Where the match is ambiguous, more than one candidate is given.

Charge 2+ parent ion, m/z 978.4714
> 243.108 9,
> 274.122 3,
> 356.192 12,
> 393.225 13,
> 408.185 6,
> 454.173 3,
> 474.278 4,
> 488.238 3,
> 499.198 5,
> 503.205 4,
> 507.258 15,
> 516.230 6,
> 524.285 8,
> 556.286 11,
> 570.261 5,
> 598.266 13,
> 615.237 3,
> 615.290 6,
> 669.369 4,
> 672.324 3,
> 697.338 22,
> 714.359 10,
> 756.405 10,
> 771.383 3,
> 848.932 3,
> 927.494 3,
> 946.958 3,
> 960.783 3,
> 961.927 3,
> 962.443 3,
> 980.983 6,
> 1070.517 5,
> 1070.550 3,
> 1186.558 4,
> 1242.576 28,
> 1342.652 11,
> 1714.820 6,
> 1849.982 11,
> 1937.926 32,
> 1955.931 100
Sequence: QNIC(+57.02)VVGDDAQSIYAFR, almost certain, 99%
Formula: C84H130N24O28S; Mass error: +3.9 ppm; Observed mass: 1954.928 Da; Stretches of unproven order: Q1-N2, D9-Q11, A15-R17
Assignments: 1955.931: precursor | 1242.576: y11 | 697.338: b6-NH3 | 393.225: y3 | 598.266: b5-NH3 | 356.192: b3 | 556.286: y4 | 756.405: y6 | 714.359: b6 | 243.108: b2 | 615.290: b5 | 516.230: b4 | 1070.517: y9 | 499.198: b4-NH3 | 669.369: y5 | 771.383: b7

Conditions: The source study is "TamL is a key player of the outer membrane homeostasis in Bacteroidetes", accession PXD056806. Organism(s): Flavobacterium johnsoniae. Sample details: medium: CYE medium. Peptides were produced with trypsin as the protease. Data acquired on timsTOF Pro.